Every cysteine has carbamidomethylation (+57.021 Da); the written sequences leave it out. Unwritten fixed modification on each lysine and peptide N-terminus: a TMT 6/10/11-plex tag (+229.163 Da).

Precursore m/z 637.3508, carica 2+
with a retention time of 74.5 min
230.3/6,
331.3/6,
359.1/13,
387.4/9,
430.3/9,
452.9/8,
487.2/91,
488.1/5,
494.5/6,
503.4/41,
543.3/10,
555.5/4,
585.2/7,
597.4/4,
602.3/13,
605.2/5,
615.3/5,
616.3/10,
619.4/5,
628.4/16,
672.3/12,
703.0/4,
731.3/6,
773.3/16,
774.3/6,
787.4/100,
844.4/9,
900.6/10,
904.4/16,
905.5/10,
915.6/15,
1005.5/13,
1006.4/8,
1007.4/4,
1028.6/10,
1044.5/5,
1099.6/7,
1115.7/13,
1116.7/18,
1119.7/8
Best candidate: EALEDLQAR
Certainty: 99%
Modifications: only the fixed ones
Monoisotopic mass: 1272.6877 Da
Precursor mass error: -0.5 ppm
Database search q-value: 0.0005
Observed mass: 1272.687 Da
Stretches of unproven order: none
Assignments:
331.3 a1
359.1 b1
430.3 b2
487.2 y4
488.1 y4 M+1
543.3 b3
585.2 y5-NH3
602.3 y5
628.4 precursor-H2O^2
672.3 b4
731.3 y6
787.4 b5
844.4 y7
900.6 b6
915.6 y8
1028.6 b7
1099.6 b8

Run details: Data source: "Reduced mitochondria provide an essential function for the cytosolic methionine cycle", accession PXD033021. organism=Paratrimastix pyriformis. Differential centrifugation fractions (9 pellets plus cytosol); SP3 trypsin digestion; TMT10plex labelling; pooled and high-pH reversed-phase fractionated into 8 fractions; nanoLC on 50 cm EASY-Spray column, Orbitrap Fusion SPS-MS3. Sample details: material: cells; tmt channels: differential centrifugation subcellular fractions (LOPIT). Cleaved with trypsin. The peptide ions were fragmented by CID; the mass spectrometer was Orbitrap Fusion. Fragment tolerance: 0.5 m/z.